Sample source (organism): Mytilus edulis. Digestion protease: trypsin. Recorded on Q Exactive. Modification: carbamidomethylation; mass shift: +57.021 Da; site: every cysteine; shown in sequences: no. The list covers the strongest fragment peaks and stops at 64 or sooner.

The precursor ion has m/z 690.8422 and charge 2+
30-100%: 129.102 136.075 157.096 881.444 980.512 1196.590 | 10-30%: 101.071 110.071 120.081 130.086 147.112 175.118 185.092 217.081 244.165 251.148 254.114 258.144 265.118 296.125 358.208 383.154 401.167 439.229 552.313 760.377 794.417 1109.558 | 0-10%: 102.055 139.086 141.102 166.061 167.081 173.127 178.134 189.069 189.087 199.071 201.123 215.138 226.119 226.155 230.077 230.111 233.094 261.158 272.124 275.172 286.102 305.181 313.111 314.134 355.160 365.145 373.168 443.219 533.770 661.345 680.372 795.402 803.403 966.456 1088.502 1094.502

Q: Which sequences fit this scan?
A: SPSEVSNQIYTR
Confidence: confident

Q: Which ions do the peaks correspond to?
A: y1 = 175.12, y3 = 439.23, y4 = 552.31, y5 = 680.37, y6 = 794.42, y7 = 881.44, y8 = 980.51, y9 = 1109.56, y10 = 1196.59, b2 = 185.09, b3 = 272.12, b4 = 401.17, b2-H2O = 167.08, b3-H2O = 254.11, b4-H2O = 383.15, a2 = 157.10, a4 = 373.17, internal SE-CO = 189.09, internal SE-H2O = 199.07, internal SE = 217.08, internal YT = 265.12, internal PSE-H2O = 296.13, internal PSE = 314.13, Imm-Q = 101.07, Imm-E = 102.06, Imm-Y = 136.08

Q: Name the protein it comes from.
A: TSPAN33 (MEDL_20092, A0A8S3R8K2), residues 221 to 232.